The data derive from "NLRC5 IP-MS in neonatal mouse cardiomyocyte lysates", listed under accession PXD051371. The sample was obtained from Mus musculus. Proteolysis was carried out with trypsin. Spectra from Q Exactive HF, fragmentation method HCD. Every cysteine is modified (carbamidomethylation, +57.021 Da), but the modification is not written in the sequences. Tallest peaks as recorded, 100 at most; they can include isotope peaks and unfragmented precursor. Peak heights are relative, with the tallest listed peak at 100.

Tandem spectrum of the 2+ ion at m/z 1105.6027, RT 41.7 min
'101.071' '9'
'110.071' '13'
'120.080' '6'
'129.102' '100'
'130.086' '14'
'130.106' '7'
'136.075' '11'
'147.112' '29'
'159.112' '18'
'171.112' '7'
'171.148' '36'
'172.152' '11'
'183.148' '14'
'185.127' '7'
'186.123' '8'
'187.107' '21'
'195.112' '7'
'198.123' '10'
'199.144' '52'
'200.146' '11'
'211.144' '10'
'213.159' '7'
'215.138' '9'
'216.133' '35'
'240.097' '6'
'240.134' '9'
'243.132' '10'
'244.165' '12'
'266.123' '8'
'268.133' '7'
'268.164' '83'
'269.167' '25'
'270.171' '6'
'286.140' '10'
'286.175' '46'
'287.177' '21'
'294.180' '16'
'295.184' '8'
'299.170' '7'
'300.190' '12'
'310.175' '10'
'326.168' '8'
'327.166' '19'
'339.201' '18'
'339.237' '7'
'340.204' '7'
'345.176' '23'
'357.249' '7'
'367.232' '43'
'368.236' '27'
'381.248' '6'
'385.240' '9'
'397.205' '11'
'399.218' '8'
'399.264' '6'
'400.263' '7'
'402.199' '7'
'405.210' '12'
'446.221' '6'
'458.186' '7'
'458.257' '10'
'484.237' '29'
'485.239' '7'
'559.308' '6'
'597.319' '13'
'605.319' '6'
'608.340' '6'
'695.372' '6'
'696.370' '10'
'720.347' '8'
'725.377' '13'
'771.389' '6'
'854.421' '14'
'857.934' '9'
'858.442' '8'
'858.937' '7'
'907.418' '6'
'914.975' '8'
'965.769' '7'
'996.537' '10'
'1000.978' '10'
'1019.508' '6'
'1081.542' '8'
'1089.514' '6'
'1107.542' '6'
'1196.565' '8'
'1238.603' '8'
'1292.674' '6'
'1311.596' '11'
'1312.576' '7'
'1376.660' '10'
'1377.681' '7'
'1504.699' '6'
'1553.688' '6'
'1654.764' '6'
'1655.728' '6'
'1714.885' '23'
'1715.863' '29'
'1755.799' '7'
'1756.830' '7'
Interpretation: unknown